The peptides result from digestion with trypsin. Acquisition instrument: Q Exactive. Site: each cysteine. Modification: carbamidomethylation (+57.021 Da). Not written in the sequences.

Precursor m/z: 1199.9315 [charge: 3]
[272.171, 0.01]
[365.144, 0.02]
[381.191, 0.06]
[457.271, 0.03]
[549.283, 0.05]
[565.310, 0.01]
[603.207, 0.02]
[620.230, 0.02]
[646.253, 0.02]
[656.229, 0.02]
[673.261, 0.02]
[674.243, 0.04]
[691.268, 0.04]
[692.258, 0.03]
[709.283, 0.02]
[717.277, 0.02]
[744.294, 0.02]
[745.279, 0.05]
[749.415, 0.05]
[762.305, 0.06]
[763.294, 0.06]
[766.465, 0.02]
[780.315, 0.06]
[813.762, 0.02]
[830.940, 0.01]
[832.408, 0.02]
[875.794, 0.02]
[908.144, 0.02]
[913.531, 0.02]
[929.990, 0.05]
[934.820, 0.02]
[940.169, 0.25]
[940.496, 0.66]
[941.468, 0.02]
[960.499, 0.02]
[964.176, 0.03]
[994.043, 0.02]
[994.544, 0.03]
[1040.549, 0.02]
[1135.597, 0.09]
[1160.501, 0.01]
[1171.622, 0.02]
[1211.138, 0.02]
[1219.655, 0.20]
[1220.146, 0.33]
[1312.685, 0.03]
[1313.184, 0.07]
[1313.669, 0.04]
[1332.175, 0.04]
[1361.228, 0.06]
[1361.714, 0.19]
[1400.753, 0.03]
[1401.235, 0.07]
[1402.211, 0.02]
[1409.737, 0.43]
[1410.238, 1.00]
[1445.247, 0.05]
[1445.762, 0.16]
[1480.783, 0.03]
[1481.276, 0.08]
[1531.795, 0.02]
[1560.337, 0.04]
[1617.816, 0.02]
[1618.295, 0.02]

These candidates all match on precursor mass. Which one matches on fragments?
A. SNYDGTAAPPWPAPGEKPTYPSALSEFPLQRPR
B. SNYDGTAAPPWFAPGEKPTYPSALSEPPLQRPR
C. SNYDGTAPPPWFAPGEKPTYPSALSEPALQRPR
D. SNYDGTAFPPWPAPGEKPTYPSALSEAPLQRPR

SNYDGTAAPPWPAPGEKPTYPSALSEFPLQRPR, choice A. The number of matched b and y ions is 21 for A, 12 for B, 5 for C and 6 for D.

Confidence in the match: 0.99
Interpreted peaks:
y2: 272.171
b3: 365.144
internal PPW: 381.191
y7²⁺: 457.271
internal PPWPA: 549.283
y9²⁺: 565.310
b6-H2O: 620.230
b7-H2O: 691.268
b7-NH3: 692.258
b7: 709.283
y13²⁺: 749.415
b8-H2O: 762.305
b8-NH3: 763.294
y6: 766.465
b8: 780.315
y14²⁺: 830.940
y7: 913.531
y16²⁺: 929.990
y17²⁺: 994.043
y17²⁺+i: 994.544
y20²⁺: 1135.597
b11: 1160.501
y22-NH3²⁺: 1211.138
y22²⁺: 1219.655
y23²⁺: 1312.685
y23²⁺+i: 1313.184
y24²⁺: 1361.228
y12: 1400.753
y25-NH3²⁺: 1401.235
y25²⁺: 1409.737
y25²⁺+i: 1410.238
y26²⁺: 1445.247
y27²⁺: 1480.783
y27²⁺+i: 1481.276